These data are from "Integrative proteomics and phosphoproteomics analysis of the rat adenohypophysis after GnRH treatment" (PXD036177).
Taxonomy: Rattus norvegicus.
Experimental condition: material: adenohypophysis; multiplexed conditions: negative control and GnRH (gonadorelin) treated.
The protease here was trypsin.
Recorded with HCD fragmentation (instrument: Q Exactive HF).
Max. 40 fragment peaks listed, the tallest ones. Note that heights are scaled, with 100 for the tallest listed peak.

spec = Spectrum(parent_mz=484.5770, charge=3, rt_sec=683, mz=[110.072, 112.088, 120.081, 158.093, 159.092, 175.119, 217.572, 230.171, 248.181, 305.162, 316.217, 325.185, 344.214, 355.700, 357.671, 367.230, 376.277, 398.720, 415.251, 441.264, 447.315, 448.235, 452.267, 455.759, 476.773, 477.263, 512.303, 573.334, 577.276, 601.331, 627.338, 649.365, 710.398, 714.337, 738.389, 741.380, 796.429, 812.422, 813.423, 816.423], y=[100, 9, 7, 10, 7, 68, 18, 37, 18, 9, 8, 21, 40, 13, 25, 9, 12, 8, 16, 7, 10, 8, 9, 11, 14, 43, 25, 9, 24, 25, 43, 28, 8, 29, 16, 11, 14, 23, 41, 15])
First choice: [+229.1629]-GQWHHEC[+57.0215]IR (prob. 99%)
Elemental formula: C60[13C]4H95N20[15N]O16S; Precursor mass error: +0.1 ppm; Intensity explained: 46%; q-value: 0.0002; Protein match: Secretory phospholipase A2 receptor (Pla2r1, F1M495); Taxon: Rattus norvegicus
What each peak is: 110.07 -> immonium H, 175.12 -> y(1)+, 230.17 -> intact tag, 714.34 -> y(5)+, 601.33 -> b(3)+, 357.67 -> y(5)++, 577.28 -> y(4)+, 415.25 -> b(2)+, 738.39 -> b(4)+, 158.09 -> y(1)-NH3+, 573.33 -> a(3)+, 112.09 -> immonium R-NH3, 448.24 -> y(3)+, 710.40 -> a(4)+, 159.09 -> immonium W